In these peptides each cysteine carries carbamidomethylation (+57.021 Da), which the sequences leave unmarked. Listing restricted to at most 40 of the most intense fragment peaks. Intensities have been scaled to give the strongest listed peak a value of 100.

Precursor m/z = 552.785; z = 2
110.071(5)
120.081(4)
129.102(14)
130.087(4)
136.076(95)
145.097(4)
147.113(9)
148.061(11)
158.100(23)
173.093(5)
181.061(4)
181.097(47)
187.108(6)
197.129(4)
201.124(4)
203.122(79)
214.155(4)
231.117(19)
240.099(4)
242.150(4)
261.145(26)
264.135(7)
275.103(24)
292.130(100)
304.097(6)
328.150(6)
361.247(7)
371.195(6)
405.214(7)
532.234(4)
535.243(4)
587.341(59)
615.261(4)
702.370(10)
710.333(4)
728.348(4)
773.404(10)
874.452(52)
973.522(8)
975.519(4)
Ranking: {"MVTADPETIK": "99%"}
Elemental formula: C47H81N11O17S; Precursor neutral mass: 1103.555 Da; Peptide ends: one end was not made by the enzyme; Order not shown by the fragments: P6-E7, T8-I9
Fragment assignments:
* 203.12 = a(2)+
* 587.34 = y(5)+
* 874.45 = y(8)+
* 231.12 = b(2)+
* 129.10 = y(1)-H2O+
* 773.40 = y(7)+
* 702.37 = y(6)+
* 147.11 = y(1)+
* 973.52 = y(9)+
* 361.25 = y(3)+
* 328.15 = internal PET
* 130.09 = y(1)-NH3+

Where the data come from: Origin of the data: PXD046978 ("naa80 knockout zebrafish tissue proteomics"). In terms of species, the sample is from Danio rerio. Conditions of this sample: material: gut; genotype: wild type. The protease used was trypsin. Instrument = Orbitrap Exploris 480; fragmentation = HCD.